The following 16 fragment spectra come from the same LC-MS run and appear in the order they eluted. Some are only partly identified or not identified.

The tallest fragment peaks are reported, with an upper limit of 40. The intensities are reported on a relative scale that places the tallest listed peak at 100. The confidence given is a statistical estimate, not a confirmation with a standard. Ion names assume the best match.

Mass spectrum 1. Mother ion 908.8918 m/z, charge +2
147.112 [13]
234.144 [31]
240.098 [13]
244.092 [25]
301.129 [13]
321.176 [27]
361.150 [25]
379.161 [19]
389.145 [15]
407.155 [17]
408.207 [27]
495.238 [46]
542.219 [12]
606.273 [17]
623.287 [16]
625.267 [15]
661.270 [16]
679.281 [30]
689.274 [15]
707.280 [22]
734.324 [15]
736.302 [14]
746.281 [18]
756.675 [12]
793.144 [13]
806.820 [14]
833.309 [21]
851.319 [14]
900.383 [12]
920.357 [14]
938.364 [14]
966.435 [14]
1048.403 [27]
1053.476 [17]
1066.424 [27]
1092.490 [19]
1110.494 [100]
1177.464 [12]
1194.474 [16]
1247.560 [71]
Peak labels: 147.112 (y1 +K) | 234.144 (y2 +S) | 321.176 (y3 +S) | 408.207 (y4 +S) | 495.238 (y5 +S) | 966.435 (y9) | 1053.476 (y10 +S) | 1110.494 (y11 +G) | 1247.560 (y12 +H) | 244.092 (b3 +EGG) | 407.155 (b4 +Y) | 707.280 (b6 +YH) | 851.319 (b8 +GS) | 938.364 (b9 +S) | 1066.424 (b10 +Q) | 1194.474 (b11 +Q) | 606.273 (y6-NH3) | 734.324 (y7-NH3) | 1092.490 (y11-H2O) | 389.145 (b4-H2O) | 689.274 (b6-H2O) | 746.281 (b7-H2O) | 833.309 (b8-H2O) | 920.357 (b9-H2O) | 1048.403 (b10-H2O) | 1177.464 (b11-NH3) | 379.161 (a4) | 679.281 (a6) | 900.383 (precursor-NH3²⁺) | 301.129 (int. YH)
Shortlist:
1. EGGYYHGSSQQQSSSSK, 99%
Theoretical neutral mass: 1815.7660 Da

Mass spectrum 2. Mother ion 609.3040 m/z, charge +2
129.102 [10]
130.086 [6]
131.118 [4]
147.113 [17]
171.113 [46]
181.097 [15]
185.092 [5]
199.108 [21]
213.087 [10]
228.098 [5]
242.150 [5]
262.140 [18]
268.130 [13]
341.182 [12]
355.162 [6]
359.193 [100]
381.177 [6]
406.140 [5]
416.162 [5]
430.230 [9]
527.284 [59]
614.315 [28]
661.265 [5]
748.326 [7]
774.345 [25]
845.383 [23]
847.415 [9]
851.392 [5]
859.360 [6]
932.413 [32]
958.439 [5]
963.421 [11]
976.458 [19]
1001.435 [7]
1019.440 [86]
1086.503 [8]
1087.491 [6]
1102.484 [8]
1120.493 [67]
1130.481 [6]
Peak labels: 147.113 (y1 +K) | 847.415 (y7) | 976.458 (y8 +E) | 242.150 (b2 +IQ) | 129.102 (y1-H2O) | 130.086 (y1-NH3) | 958.439 (y8-H2O) | 1086.503 (y9-H2O) | 1087.491 (y9-NH3)
Shortlist:
1. IQETQENVEK, 90%
Theoretical neutral mass: 1216.5935 Da

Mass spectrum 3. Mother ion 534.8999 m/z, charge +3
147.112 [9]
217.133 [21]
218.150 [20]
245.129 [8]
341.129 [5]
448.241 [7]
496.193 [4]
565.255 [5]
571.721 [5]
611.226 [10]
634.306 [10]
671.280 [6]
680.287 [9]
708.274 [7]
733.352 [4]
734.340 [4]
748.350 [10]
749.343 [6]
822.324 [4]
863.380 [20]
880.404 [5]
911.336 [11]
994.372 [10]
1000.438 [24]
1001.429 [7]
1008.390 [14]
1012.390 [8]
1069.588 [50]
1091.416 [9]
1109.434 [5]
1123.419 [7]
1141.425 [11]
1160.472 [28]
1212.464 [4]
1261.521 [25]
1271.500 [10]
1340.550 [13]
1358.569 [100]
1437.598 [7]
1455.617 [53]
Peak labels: 147.112 (y1 +K) | 218.150 (y2 +A) | 448.241 (y4 +TE) | 634.306 (y6 +GE) | 748.350 (y7 +N) | 863.380 (y8 +D) | 1000.438 (y9 +H) | 1160.472 (y10 +C(cam)) | 1261.521 (y11 +T) | 1358.569 (y12 +P) | 1455.617 (y13 +P) | 245.129 (b2 +FP) | 571.721 (y10-H2O²⁺) | 1340.550 (y12-H2O) | 671.280 (y12-NH3²⁺) | 1437.598 (y13-H2O) | 1008.390 (b9-H2O) | 217.133 (a2) | 611.226 (int. PTC(cam)HD)
Shortlist:
1. FPPTC(cam)HDNGETEAK, 99%
Theoretical neutral mass: 1601.6780 Da; Protein: Uncharacterized protein (g.7418, A0A1B6GGH0)

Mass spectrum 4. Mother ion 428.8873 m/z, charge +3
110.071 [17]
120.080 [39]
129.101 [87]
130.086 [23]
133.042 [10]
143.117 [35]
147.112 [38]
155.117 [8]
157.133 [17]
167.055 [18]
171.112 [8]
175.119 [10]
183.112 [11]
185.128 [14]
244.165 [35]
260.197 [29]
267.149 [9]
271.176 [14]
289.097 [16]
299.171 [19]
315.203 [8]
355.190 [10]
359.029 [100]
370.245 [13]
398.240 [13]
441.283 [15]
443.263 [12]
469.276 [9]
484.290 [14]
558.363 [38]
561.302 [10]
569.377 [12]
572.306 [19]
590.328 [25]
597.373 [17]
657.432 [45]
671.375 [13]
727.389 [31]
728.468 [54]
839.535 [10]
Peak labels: 175.119 (y1 +R) | 590.328 (y5) | 727.389 (y6 +H) | 171.112 (b2 +GL) | 572.306 (y5-H2O) | 355.190 (y6-H2O²⁺) | 143.117 (a2) | 110.071 (imm(H)) | 133.042 (imm(C(cam)))
Shortlist:
1. GLC(cam)GAVHTQVSR, 90%
Theoretical neutral mass: 1283.6405 Da; Protein: ATP synthase subunit gamma (g.14673, A0A1B6G801)
Looks chimeric with: KAVGAGILK (2+), giving 147.112 (y1) | 260.197 (y2) | 484.290 (b6) | 558.363 (y6) | 597.373 (b7) | 657.432 (y7) | 728.468 (y8)

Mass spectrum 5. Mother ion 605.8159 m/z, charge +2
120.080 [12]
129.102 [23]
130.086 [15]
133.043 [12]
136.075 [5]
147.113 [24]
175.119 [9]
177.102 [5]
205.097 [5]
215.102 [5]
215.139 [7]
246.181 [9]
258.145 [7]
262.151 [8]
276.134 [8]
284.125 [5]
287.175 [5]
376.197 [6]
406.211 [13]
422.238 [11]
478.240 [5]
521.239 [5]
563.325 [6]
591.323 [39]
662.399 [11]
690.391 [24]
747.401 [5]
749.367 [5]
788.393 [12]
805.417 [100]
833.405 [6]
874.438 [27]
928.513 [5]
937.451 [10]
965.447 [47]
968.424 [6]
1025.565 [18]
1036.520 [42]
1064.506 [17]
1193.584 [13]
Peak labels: 147.113 (y1 +K) | 246.181 (y2 +V) | 406.211 (y3 +C(cam)) | 521.239 (y4 +D) | 478.240 (b4) | 591.323 (b5 +I) | 690.391 (b6 +V) | 805.417 (b7 +D) | 965.447 (b8 +C(cam)) | 129.102 (y1-H2O) | 130.086 (y1-NH3) | 874.438 (y8-NH3) | 1036.520 (y9-H2O) | 788.393 (b7-NH3) | 563.325 (a5) | 662.399 (a6) | 937.451 (a8) | 215.102 (int. VD) | 133.043 (imm(C(cam))) | 136.075 (imm(Y))
Shortlist:
1. RYTGIVDC(cam)VK, 99%
Theoretical neutral mass: 1209.6176 Da; Protein: Citrate transport protein (g.42918, A0A1B6GPJ7)

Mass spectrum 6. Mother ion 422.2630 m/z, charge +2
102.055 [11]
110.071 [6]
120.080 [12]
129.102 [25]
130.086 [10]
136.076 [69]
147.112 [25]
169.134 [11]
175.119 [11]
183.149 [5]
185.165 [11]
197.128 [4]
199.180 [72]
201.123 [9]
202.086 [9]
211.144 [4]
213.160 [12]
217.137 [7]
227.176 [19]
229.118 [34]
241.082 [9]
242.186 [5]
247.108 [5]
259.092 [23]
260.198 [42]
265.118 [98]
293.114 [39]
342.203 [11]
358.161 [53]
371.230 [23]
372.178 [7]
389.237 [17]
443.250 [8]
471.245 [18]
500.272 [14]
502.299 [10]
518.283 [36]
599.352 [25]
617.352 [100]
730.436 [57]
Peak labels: 147.112 (y1 +K) | 260.198 (y2 +L) | 389.237 (y3 +E) | 518.283 (y4 +E) | 617.352 (y5 +V) | 730.436 (y6 +L) | 227.176 (b2 +IL) | 129.102 (y1-H2O) | 130.086 (y1-NH3) | 242.186 (y2-H2O) | 371.230 (y3-H2O) | 500.272 (y4-H2O) | 199.180 (a2) | 185.165 (int. LV-CO) | 201.123 (int. VE-CO) | 213.160 (int. LV) | 229.118 (int. VE) | 241.082 (int. EE-H2O) | 259.092 (int. EE) | 342.203 (int. LVE) | 358.161 (int. VEE) | 372.178 (int. EEL) | 471.245 (int. LVEE) | 102.055 (imm(E))
Shortlist:
1. ILVEELK, 95%
Theoretical neutral mass: 842.5113 Da

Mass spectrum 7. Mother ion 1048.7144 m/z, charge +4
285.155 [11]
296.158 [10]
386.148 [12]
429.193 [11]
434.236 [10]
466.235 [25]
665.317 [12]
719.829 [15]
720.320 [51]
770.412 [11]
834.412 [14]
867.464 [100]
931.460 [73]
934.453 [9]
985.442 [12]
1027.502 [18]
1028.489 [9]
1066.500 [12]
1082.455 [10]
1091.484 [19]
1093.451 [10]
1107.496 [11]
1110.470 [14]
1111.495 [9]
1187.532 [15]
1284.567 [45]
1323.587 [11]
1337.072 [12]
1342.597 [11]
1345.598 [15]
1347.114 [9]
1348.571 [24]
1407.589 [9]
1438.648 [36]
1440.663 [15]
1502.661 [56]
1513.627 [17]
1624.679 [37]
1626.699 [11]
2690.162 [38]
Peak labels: 834.412 (y8) | 931.460 (y9 +P) | 466.235 (y9²⁺) | 1091.484 (y10 +C(cam)) | 1348.571 (y12 +PC(cam)) | 1502.661 (y14 +PG) | 1187.532 (y22²⁺) | 1284.567 (y24²⁺ +PP) | 285.155 (b3 +NGL) | 1110.470 (b9) | 1624.679 (b13) | 2690.162 (b23) | 1345.598 (b23²⁺) | 720.320 (y7-NH3) | 770.412 (y8-CH4SO) | 867.464 (y9-CH4SO) | 434.236 (y9-CH4SO²⁺) | 1438.648 (y14-CH4SO) | 1093.451 (b9-NH3) | 1337.072 (b23-NH3²⁺) | 296.158 (int. PPT) | 386.148 (int. PQC(cam))
Shortlist:
1. NGLQDHC(cam)ERPEC(cam)KPPTPQC(cam)LASNPGPC(cam)C(cam)PPSM(ox)GLTGR, 90%
Theoretical neutral mass: 4190.8271 Da

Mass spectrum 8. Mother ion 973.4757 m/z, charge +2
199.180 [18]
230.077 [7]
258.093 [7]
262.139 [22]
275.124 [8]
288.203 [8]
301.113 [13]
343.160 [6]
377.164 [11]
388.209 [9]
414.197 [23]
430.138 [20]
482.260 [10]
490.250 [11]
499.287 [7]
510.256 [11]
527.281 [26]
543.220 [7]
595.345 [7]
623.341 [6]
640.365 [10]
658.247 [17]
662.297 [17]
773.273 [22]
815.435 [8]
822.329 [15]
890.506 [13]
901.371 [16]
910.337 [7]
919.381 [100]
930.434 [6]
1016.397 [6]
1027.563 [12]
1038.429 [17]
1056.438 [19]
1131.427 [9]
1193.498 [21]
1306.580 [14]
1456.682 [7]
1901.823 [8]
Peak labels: 262.139 (y2 +DK) | 377.164 (y3 +D) | 490.250 (y4 +I) | 662.297 (y6 +GD) | 822.329 (y7 +C(cam)) | 919.381 (y8 +P) | 1056.438 (y9 +H) | 1193.498 (y10 +H) | 1306.580 (y11 +L) | 527.281 (b5) | 640.365 (b6 +I) | 890.506 (b8 +LH) | 1027.563 (b9 +H) | 901.371 (y8-H2O) | 1038.429 (y9-H2O) | 510.256 (b5-NH3) | 623.341 (b6-NH3) | 199.180 (a2) | 499.287 (a5) | 230.077 (int. DN) | 275.124 (int. HH) | 301.113 (int. DNA) | 343.160 (int. LDN) | 388.209 (int. LHH) | 414.197 (int. LDNA) | 430.138 (int. PC(cam)GD) | 543.220 (int. PC(cam)GDI) | 658.247 (int. PC(cam)GDID)
Shortlist:
1. LLDNAILHHPC(cam)GDIDDK, 99%
Theoretical neutral mass: 1944.9364 Da; Protein: Uncharacterized protein (g.23314, A0A1B6GYN9)

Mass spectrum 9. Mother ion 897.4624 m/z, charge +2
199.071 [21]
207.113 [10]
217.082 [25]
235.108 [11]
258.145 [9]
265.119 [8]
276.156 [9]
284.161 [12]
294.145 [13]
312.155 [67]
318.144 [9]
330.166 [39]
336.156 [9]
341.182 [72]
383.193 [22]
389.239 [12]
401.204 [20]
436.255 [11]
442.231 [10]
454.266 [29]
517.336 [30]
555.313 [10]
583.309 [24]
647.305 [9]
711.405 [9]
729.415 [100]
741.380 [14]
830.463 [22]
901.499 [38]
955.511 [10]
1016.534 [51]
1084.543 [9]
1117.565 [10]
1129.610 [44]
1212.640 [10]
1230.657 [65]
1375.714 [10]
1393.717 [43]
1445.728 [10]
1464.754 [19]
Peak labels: 276.156 (y2 +EK) | 389.239 (y3 +I) | 517.336 (y4 +K) | 729.415 (y6 +PD) | 830.463 (y7 +T) | 901.499 (y8 +A) | 1016.534 (y9 +D) | 1129.610 (y10 +L) | 1230.657 (y11 +T) | 1393.717 (y12 +Y) | 1464.754 (y13 +A) | 217.082 (b2 +ES) | 330.166 (b3 +I) | 401.204 (b4 +A) | 258.145 (y2-H2O) | 711.405 (y6-H2O) | 1212.640 (y11-H2O) | 1375.714 (y12-H2O) | 199.071 (b2-H2O) | 312.155 (b3-H2O) | 383.193 (b4-H2O) | 647.305 (b6-H2O) | 207.113 (int. AY-CO) | 235.108 (int. AY) | 265.119 (int. YT) | 318.144 (int. AYT-H2O) | 336.156 (int. AYT) | 341.182 (int. PDK) | 442.231 (int. TPDK) | 454.266 (int. PDKI) | 583.309 (int. PDKIE)
Shortlist:
1. ESIAYTLDATPDKIEK, 99%
Theoretical neutral mass: 1792.9095 Da

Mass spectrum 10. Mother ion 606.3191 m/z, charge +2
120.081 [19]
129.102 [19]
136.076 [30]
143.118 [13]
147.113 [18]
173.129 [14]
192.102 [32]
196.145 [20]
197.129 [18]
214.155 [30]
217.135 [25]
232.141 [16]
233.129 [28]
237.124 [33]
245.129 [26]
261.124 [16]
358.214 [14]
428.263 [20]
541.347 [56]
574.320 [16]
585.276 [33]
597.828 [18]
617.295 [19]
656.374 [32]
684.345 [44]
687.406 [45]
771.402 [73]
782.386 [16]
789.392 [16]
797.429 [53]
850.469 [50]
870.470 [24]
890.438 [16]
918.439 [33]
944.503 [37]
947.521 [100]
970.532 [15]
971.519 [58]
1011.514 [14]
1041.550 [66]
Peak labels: 147.113 (y1 +K) | 574.320 (y5) | 687.406 (y6 +L) | 850.469 (y7 +Y) | 947.521 (y8 +P) | 129.102 (y1-H2O) | 237.124 (a2) | 617.295 (int. PYLDQ) | 136.076 (imm(Y))
Shortlist:
1. YTPYLDQIAK, 99%
Theoretical neutral mass: 1210.6234 Da

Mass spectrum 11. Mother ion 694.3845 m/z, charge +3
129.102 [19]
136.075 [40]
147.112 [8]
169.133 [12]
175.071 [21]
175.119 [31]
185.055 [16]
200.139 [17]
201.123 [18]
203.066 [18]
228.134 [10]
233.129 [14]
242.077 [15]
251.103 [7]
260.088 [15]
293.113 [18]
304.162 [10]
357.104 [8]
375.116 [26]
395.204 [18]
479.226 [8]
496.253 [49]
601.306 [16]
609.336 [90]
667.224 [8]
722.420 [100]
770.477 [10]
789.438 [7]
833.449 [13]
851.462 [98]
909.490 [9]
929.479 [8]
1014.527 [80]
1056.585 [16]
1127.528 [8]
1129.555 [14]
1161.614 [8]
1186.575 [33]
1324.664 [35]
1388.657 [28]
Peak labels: 147.112 (y1 +K) | 770.477 (y7) | 200.139 (b2 +KA) | 1127.528 (b11) | 129.102 (y1-H2O)
Shortlist:
1. KAHDAGVFTAELAPVTVVQK, 60%
2. something unlisted, 40%
Looks chimeric with: DSGDYEIITGYR (2+), giving 175.119 (y1) | 203.066 (b2) | 260.088 (b3) | 375.116 (b4) | 395.204 (y3) | 496.253 (y4) | 609.336 (y5) | 667.224 (b6) | 722.420 (y6) | 851.462 (y7) | 1014.527 (y8) | 1129.555 (y9) | 1186.575 (y10)

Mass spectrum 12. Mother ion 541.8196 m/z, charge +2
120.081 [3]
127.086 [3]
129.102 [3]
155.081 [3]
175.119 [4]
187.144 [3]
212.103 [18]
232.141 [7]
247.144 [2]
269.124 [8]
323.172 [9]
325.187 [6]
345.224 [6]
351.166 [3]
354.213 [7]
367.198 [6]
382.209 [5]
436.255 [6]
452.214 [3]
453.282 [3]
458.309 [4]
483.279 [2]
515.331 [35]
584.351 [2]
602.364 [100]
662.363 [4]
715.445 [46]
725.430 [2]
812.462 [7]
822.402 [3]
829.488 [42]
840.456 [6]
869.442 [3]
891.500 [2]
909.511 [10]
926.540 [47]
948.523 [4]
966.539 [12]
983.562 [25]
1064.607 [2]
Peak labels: 175.119 (y1 +R) | 232.141 (y2 +G) | 345.224 (y3 +I) | 458.309 (y4 +L) | 515.331 (y5 +G) | 602.364 (y6 +S) | 715.445 (y7 +L) | 829.488 (y8 +N) | 926.540 (y9 +P) | 983.562 (y10 +G) | 584.351 (y6-H2O) | 812.462 (y8-NH3) | 909.511 (y9-NH3) | 966.539 (y10-NH3) | 483.279 (y10-H2O²⁺) | 351.166 (b4-NH3) | 891.500 (b10-NH3) | 129.102 (a2) | 127.086 (int. GP-CO) | 155.081 (int. GP) | 212.103 (int. PN) | 269.124 (int. GPN) | 325.187 (int. PNL) | 382.209 (int. GPNL)
Shortlist:
1. VGPNLSGLIGR, 99%
Theoretical neutral mass: 1081.6244 Da

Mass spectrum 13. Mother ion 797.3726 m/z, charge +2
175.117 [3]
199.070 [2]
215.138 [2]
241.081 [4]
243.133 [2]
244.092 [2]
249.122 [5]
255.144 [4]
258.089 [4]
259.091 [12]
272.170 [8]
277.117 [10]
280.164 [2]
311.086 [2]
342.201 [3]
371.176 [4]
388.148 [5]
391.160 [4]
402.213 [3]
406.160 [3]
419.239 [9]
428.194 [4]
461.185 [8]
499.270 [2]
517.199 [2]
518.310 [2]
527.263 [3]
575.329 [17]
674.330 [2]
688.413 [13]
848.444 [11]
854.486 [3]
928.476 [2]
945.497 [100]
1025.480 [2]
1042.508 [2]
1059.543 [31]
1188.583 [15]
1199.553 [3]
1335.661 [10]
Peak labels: 175.117 (y1 +R) | 272.170 (y2 +P) | 419.239 (y3 +F) | 518.310 (y4 +V) | 575.329 (y5 +G) | 688.413 (y6 +L) | 848.444 (y7 +C(cam)) | 945.497 (y8 +P) | 1059.543 (y9 +N) | 1188.583 (y10 +E) | 1335.661 (y11 +F) | 259.091 (b2 +EE) | 406.160 (b3 +F) | 255.144 (y2-NH3) | 402.213 (y3-NH3) | 928.476 (y8-NH3) | 1042.508 (y9-NH3) | 241.081 (b2-H2O) | 388.148 (b3-H2O) | 244.092 (int. EN) | 249.122 (int. EF-CO) | 258.089 (int. PC(cam)) | 277.117 (int. EF) | 371.176 (int. PC(cam)L) | 391.160 (int. FEN) | 428.194 (int. PC(cam)LG) | 527.263 (int. PC(cam)LGV) | 674.330 (int. PC(cam)LGVF)
Shortlist:
1. EEFENPC(cam)LGVFPR, 99%
Theoretical neutral mass: 1592.7293 Da; Protein: Uncharacterized protein (g.18630, A0A1B6FTU5)

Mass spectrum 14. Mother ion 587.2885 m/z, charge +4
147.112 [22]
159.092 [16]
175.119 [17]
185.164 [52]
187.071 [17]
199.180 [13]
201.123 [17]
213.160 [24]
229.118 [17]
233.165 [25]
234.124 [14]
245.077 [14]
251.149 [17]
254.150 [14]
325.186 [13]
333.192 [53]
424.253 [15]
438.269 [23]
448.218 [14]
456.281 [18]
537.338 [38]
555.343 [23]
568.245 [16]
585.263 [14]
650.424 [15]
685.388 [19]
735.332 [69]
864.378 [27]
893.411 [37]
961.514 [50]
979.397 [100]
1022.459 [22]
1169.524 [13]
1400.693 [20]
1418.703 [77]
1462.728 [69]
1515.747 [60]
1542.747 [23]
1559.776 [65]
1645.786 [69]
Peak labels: 147.112 (y1 +K) | 893.411 (y7) | 1022.459 (y8 +E) | 1169.524 (y9 +F) | 585.263 (y9²⁺) | 251.149 (b2 +IH)
Shortlist:
1. IHPQNNNFVLFEGFFEEHK, 90%
Theoretical neutral mass: 2345.1229 Da; Protein: Alpha-tubulin N-acetyltransferase (g.37501, A0A1B6F6F1)

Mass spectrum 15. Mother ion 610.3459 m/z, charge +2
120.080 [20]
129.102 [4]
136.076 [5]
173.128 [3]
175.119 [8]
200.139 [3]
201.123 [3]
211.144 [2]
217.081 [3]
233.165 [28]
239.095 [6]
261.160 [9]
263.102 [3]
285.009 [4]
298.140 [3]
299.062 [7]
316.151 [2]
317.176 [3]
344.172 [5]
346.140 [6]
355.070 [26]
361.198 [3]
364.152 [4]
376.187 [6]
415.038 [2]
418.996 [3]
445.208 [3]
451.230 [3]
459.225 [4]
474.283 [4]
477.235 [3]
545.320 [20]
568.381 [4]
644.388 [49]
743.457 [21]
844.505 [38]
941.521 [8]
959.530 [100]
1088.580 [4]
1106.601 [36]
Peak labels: 175.119 (y1 +R) | 361.198 (y2 +W) | 474.283 (y3 +L) | 545.320 (y4 +A) | 644.388 (y5 +V) | 743.457 (y6 +V) | 844.505 (y7 +T) | 959.530 (y8 +D) | 1106.601 (y9 +F) | 261.160 (b2 +IF) | 376.187 (b3 +D) | 477.235 (b4 +T) | 344.172 (y2-NH3) | 941.521 (y8-H2O) | 1088.580 (y9-H2O) | 459.225 (b4-H2O) | 233.165 (a2) | 173.128 (int. TV-CO) | 201.123 (int. TV) | 217.081 (int. DT) | 263.102 (int. FD) | 298.140 (int. DTV-H2O) | 316.151 (int. DTV) | 346.140 (int. FDT-H2O) | 364.152 (int. FDT) | 120.080 (imm(F))
Shortlist:
1. IFDTVVALWR, 99%
Theoretical neutral mass: 1218.6761 Da; Protein: Enoyl reductase (ER) domain-containing protein (g.38487, A0A1B6H4T7)

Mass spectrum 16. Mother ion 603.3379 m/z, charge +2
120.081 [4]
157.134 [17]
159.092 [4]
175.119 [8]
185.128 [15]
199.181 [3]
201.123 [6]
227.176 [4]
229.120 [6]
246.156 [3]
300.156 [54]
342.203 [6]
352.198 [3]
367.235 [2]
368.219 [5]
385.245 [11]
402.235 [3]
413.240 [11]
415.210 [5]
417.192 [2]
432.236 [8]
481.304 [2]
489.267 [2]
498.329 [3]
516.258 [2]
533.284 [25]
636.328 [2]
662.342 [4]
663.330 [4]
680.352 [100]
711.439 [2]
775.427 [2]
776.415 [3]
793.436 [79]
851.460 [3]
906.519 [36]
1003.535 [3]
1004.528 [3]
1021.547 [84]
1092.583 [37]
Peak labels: 175.119 (y1 +R) | 246.156 (y2 +A) | 432.236 (y3 +W) | 533.284 (y4 +T) | 680.352 (y5 +F) | 793.436 (y6 +L) | 906.519 (y7 +L) | 1021.547 (y8 +D) | 1092.583 (y9 +A) | 185.128 (b2 +LA) | 300.156 (b3 +D) | 413.240 (b4 +L) | 415.210 (y3-NH3) | 516.258 (y4-NH3) | 662.342 (y5-H2O) | 663.330 (y5-NH3) | 775.427 (y6-H2O) | 776.415 (y6-NH3) | 1003.535 (y8-H2O) | 1004.528 (y8-NH3) | 157.134 (a2) | 385.245 (a4) | 199.181 (int. LL-CO) | 201.123 (int. DL-CO) | 227.176 (int. LL) | 229.120 (int. DL) | 342.203 (int. DLL) | 120.081 (imm(F)) | 159.092 (imm(W))
Shortlist:
1. LADLLFTWAR, 99%
Theoretical neutral mass: 1204.6604 Da; Protein: Cobalamin adenosyltransferase-like domain-containing protein (g.24674, A0A1B6F9R1)

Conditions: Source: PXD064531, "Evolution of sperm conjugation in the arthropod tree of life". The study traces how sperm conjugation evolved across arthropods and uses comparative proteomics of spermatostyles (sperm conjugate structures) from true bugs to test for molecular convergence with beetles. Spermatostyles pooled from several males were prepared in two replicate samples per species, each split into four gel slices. Experimental condition: organism: Cuerna striata; material: spermatostyles (pooled from several males); extract: SDS-PAGE gel slice, in-gel tryptic digest; fraction: gel slice 4. Proteins were cut into peptides with trypsin. Recorded on Orbitrap Fusion Lumos.